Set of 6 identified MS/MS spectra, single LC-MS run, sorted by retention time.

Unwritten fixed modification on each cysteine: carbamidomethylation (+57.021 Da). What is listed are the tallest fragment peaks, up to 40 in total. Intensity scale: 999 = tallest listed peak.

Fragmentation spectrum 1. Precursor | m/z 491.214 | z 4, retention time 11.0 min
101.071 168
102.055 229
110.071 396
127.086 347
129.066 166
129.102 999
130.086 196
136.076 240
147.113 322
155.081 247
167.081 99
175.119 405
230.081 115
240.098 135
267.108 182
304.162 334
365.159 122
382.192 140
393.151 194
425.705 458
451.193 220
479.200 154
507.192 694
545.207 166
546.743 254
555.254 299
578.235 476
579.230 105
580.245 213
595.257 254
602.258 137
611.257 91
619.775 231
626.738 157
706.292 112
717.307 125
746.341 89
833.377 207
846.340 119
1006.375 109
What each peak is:
175.12: y(1) +R
304.16: y(2) +E
382.19: y(6)^2+
425.71: y(7)^2+ +S
555.25: y(9)^2+ +QM
619.78: y(10)^2+ +E
746.34: y(6)-17
833.38: y(7)-17
546.74: y(9)-17^2+
611.26: y(10)-17^2+
393.15: b(4)-18
507.19: b(5)-18
578.24: b(6)-18
706.29: b(7)-18
102.06: a(1)
101.07: immonium Q
110.07: immonium H
Call: EGSHNAQEQMSSSREER
Probability: 0.90

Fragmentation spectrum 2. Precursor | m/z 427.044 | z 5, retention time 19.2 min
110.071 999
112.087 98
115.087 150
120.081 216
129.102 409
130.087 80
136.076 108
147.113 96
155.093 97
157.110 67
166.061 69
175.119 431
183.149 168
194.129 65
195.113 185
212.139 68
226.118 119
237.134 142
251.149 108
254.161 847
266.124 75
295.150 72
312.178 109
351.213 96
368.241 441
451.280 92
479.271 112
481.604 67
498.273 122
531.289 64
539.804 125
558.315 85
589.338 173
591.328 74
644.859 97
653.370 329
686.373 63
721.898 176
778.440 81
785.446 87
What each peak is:
175.12: y(1) +R
312.18: y(2) +H
558.32: y(4) +FV
686.37: y(5) +Q
785.45: y(6) +V
539.80: y(8)^2+ +HR
589.34: y(9)^2+ +V
653.37: y(10)^2+ +Q
721.90: y(11)^2+ +H
481.60: y(11)^3+
778.44: y(12)^2+ +L
254.16: b(2) +RP
351.21: b(3) +P
479.27: b(4) +Q
157.11: y(1)-18
295.15: y(2)-17
531.29: y(8)-17^2+
644.86: y(10)-17^2+
237.13: b(2)-17
451.28: a(4)
195.11: internal PP
226.12: internal PQ
251.15: internal LH
266.12: internal HQ
110.07: immonium H
112.09: immonium R-17
120.08: immonium F
Call: RPPQPLHQVHRVQFVHR
Probability: 0.99

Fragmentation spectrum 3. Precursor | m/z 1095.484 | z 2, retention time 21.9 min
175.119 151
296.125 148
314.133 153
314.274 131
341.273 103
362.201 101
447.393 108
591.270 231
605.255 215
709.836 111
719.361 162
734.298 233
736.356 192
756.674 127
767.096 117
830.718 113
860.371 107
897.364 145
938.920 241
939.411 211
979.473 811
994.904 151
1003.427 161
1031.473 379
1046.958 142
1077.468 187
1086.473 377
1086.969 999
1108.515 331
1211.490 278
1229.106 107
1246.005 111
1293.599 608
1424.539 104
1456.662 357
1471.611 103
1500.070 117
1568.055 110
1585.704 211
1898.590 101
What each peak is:
175.12: y(1) +R
591.27: y(4) +CQQ
719.36: y(5) +K
979.47: y(7) +PY
1108.52: y(8) +E
1293.60: y(10) +GQ
1456.66: y(11) +Y
1585.70: y(12) +E
938.92: y(14)^2+ +YQ
1003.43: y(15)^2+ +E
1046.96: y(16)^2+ +S
314.13: b(3) +PSE
605.26: b(5) +YQ
734.30: b(6) +E
897.36: b(7) +Y
1211.49: b(10) +GQE
1471.61: b(12) +PY
296.13: b(3)-18
1086.47: parent-18^2+
1086.97: parent-17^2+
Call: PSEYQEYGQEPYKCQQR
Probability: 0.99

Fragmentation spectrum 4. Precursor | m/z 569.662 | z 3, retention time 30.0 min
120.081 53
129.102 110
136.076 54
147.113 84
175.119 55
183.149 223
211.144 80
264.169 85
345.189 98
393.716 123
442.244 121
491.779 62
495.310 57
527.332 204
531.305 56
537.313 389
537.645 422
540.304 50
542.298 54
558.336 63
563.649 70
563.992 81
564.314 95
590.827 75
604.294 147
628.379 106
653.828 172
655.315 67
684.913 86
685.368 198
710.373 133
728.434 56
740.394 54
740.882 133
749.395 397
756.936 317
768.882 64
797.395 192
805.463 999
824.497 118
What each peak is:
175.12: y(1) +R
527.33: y(5)
264.17: y(5)^2+
628.38: y(6) +T
824.50: y(8) +PV
558.34: y(11)^2+ +PPP
684.91: y(13)^2+ +PR
756.94: y(15)^2+ +GS
805.46: y(16)^2+ +P
537.31: y(16)^3+
345.19: b(7)^2+
393.72: b(8)^2+ +P
442.24: b(9)^2+ +P
540.30: b(11)^2+ +PV
590.83: b(12)^2+ +T
563.99: parent-17^3+
537.65: y(16)^3+ iso1
Call: PPGSPRPPPPVTPAALR
Probability: 0.99

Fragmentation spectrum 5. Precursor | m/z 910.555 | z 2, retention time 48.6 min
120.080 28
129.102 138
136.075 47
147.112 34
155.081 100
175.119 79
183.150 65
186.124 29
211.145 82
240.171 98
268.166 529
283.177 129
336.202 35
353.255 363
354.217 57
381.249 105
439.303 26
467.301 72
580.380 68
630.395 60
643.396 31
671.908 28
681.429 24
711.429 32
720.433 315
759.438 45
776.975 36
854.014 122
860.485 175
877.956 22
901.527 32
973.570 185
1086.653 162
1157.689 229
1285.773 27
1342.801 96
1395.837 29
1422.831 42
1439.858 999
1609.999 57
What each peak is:
175.12: y(1) +R
630.40: y(5)
759.44: y(6) +E
860.49: y(7) +T
973.57: y(8) +L
1086.65: y(9) +L
1157.69: y(10) +A
1285.77: y(11) +K
643.40: y(11)^2+
1342.80: y(12) +G
671.91: y(12)^2+
1439.86: y(13) +P
720.43: y(13)^2+
776.98: y(14)^2+ +I
854.01: y(16)^2+ +PG
211.15: b(2) +LP
268.17: b(3) +G
381.25: b(4) +I
1422.83: y(13)-17
711.43: y(13)-18^2+
183.15: a(2)
240.17: a(3)
353.26: a(4)
155.08: internal PG
186.12: internal GK
283.18: internal PGK
354.22: internal PGKA
467.30: internal PGKAL
580.38: internal PGKALL
Call: LPGIPGKALLTETLLQR
Probability: 0.99

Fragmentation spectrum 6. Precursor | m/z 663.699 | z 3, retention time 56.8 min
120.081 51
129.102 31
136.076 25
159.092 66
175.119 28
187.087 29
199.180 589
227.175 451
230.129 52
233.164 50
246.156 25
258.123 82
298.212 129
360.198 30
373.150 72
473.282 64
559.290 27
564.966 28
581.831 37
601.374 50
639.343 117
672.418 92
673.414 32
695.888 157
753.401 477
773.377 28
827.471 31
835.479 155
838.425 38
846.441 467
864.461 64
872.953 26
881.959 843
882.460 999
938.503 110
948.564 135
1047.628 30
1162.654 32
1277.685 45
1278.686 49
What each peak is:
175.12: y(1) +R
246.16: y(2) +A
360.20: y(3) +N
473.28: y(4) +L
601.37: y(5) +K
672.42: y(6) +A
835.48: y(7) +Y
948.56: y(8) +L
1047.63: y(9) +V
1162.65: y(10) +D
581.83: y(10)^2+
1277.69: y(11) +D
639.34: y(11)^2+
695.89: y(12)^2+ +L
753.40: y(13)^2+ +D
846.44: y(14)^2+ +W
881.96: y(15)^2+ +A
938.50: y(16)^2+ +L
227.18: b(2) +LL
298.21: b(3) +A
872.95: y(15)-18^2+
199.18: a(2)
230.13: internal AW-28
258.12: internal AW
373.15: internal AWD
136.08: immonium Y
159.09: immonium W
882.46: y(15)^2+ iso1
1278.69: y(11) iso1
Call: LLAWDLDDVLYAKLNAR
Probability: 0.99

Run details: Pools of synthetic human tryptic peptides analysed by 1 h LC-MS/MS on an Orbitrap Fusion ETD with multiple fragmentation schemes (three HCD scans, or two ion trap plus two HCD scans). Experimental condition: run type: standard. For these spectra the fragmentation method was HCD. The peptides are synthetic standards.